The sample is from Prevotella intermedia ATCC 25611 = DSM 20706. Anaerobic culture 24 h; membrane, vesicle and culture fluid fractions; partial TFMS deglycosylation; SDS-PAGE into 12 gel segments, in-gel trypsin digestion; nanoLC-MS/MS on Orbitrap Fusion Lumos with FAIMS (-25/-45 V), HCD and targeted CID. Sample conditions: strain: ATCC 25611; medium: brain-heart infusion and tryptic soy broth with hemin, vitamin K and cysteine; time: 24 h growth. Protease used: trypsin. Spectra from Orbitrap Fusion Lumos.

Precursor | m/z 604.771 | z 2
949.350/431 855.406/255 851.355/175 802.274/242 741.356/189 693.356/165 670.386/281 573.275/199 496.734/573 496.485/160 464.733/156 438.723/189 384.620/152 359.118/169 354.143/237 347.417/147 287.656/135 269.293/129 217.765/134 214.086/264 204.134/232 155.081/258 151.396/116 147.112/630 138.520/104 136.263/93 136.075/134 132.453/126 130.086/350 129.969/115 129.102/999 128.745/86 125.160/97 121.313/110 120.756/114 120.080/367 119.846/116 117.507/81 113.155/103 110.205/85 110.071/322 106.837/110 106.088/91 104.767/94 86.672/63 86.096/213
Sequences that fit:
#1 SEHNM[+31.9898]GNFIK [85%]
Calculated monoisotopic mass: 1207.5292 Da | Bond coverage: 6 of 9 | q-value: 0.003 | Residues the ladder does not order: S1-E2, M5-N7
Assignments:
949.350/431[b8] 855.406/255[y7] 851.355/175[?] 802.274/242[b7] 741.356/189[y6] 693.356/165[?] 670.386/281[?] 573.275/199[?] 496.734/573[y8++] 496.485/160[?] 464.733/156[?] 438.723/189[?] 384.620/152[?] 359.118/169[?] 354.143/237[b3] 347.417/147[?] 287.656/135[?] 269.293/129[?] 217.765/134[?] 214.086/264[?] 204.134/232[?] 155.081/258[?] 151.396/116[?] 147.112/630[y1] 138.520/104[?] 136.263/93[?] 136.075/134[?] 132.453/126[?] 130.086/350[y1-NH3] 129.969/115[?] 129.102/999[y1-H2O] 128.745/86[?] 125.160/97[?] 121.313/110[?] 120.756/114[?] 120.080/367[Imm-F] 119.846/116[?] 117.507/81[?] 113.155/103[?] 110.205/85[?] 110.071/322[Imm-H] 106.837/110[?] 106.088/91[?] 104.767/94[?] 86.672/63[?] 86.096/213[Imm-L/I]